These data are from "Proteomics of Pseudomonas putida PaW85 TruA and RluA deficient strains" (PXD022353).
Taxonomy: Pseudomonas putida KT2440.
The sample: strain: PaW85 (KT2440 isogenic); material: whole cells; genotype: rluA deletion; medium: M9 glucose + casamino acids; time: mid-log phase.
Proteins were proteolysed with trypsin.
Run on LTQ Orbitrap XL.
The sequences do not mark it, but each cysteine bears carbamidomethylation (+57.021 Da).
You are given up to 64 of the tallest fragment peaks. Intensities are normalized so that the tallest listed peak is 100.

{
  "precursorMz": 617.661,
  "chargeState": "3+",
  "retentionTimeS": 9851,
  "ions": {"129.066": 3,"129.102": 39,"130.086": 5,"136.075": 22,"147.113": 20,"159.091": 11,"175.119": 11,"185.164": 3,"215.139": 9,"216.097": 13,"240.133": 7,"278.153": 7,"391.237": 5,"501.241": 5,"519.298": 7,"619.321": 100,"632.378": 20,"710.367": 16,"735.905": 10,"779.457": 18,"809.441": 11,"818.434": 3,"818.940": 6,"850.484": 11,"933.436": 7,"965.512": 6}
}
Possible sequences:
* TNKEKVDADAFLQLMK, probability 0.99
Modifications: none
Backbone bonds with an ion: 8 of 15
Protein's organism: Pseudomonas putida
Precursor neutral mass: 1849.961 Da
Residues the ladder does not order: T1-N2, K3-A8, A10-F11
Annotation:
y1-H2O 129.10
y1-NH3 130.09
y1 147.11
b2 216.10
y2 278.15
y3 391.24
y4 519.30
y5 632.38
y14-H2O++ 809.44
y14++ 818.43
y7 850.48
y8 965.51